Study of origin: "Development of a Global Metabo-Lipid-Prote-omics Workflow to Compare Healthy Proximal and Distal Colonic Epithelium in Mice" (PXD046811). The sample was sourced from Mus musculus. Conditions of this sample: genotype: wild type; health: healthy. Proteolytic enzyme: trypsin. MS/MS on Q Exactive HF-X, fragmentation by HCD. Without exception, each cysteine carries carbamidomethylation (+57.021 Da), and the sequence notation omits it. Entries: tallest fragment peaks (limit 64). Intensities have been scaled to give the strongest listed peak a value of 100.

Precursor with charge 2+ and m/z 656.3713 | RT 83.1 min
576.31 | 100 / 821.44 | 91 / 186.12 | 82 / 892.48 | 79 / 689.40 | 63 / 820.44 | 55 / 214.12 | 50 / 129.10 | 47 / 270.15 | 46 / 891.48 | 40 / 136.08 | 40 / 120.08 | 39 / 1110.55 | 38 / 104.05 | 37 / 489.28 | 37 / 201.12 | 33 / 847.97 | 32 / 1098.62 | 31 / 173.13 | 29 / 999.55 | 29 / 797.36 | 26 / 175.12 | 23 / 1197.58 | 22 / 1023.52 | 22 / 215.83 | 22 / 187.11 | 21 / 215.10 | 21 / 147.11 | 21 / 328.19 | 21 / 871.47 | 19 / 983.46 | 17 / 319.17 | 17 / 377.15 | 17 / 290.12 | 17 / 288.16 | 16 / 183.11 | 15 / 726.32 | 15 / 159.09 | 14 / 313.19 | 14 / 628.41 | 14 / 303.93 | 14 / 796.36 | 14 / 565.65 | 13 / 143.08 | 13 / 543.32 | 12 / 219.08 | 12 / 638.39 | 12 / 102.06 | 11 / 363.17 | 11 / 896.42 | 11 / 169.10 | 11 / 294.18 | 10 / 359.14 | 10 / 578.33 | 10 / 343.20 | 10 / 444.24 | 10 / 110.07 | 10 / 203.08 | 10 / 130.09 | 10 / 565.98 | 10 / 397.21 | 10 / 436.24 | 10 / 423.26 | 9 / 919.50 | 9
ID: NVVSGGYLVLYK (confidence 90%)
Molecular formula: C62H98N14O17
Calculated monoisotopic mass: 1310.7234 Da
Share of listed intensity explained: 22%
Cleavages seen: 4 of 11
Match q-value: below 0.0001
Source protein: Dual E2 ubiquitin-conjugating enzyme/E3 ubiquitin-protein ligase BIRC6 (Birc6, O88738)
Neutral mass: 1310.728 Da
What each peak is: a2 (186.12); b2 (214.12); y1-H2O (129.10); imm(Y) (136.08); y10 (1098.62); y9 (999.55); y1 (147.11); b9-H2O (871.47); b3 (313.19); y1-NH3 (130.09); y3 (423.26)
Likely interfering peptide: LSSMAMISGLSGR (2+, m/z 655.34): y1 (175.12); b2 (201.12); b3 (288.16); y3 (319.17); y5 (489.28); y6 (576.31); y7 (689.40); y8 (820.44); y9 (891.48)